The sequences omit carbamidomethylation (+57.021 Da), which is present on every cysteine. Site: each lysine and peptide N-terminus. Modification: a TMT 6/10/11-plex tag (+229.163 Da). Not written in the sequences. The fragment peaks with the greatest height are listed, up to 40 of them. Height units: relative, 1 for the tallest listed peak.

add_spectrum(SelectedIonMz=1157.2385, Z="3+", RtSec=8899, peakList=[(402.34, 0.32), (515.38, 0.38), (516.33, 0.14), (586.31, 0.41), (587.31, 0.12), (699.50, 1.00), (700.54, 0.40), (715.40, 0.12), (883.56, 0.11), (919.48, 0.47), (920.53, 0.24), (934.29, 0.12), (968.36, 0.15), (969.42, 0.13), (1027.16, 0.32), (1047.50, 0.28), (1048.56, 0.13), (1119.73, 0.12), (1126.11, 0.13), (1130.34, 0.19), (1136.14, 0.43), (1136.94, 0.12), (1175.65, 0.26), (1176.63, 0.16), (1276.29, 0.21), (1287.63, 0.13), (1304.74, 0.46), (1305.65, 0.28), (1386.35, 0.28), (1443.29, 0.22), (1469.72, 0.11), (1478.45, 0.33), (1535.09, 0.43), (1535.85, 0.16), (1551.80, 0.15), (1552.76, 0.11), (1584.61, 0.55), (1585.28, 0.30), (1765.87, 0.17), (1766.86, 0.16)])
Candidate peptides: {"TLAALPDQDSFYDVTDALEQQGM[+15.9949]EALVQR": "90%"}
Formula: C147[13C]4H238N37[15N]O53S
Monoisotopic mass: 3468.6922 Da
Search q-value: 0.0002
Organism: Homo sapiens
Measured neutral mass: 3468.694 Da
Residues whose order the peaks leave open: T1-L5, P6-Y12, D13-V14, D16-A17, L18-E19, G22-M23, A25-L26, Q28-R29
Peaks accounted for: 402.34 y(3), 515.38 y(4) or b(3), 586.31 y(5), 587.31 y(5) iso1, 699.50 b(5), 700.54 b(5) iso1, 715.40 y(6), 883.56 b(14)²⁺ or a(7), 919.48 y(8), 920.53 y(8) iso1, 934.29 b(15)²⁺, 1027.16 b(17)²⁺, 1047.50 y(9), 1048.56 y(9) iso1, 1175.65 y(10), 1176.63 y(10) iso1, 1276.29 b(21)²⁺, 1287.63 y(11)-NH3, 1304.74 y(11) or b(22)²⁺, 1386.35 y(24)²⁺, 1478.45 y(26)²⁺ or b(25)²⁺, 1535.09 b(26)²⁺, 1551.80 b(12), 1552.76 b(12) iso1, 1584.61 b(27)²⁺, 1765.87 b(14), 1766.86 b(14) iso1

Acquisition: Source species: Homo sapiens. Digest: trypsin. How were the spectra acquired? On Orbitrap Fusion Lumos, using CID. The fragment scans are low resolution (about ±0.5 m/z).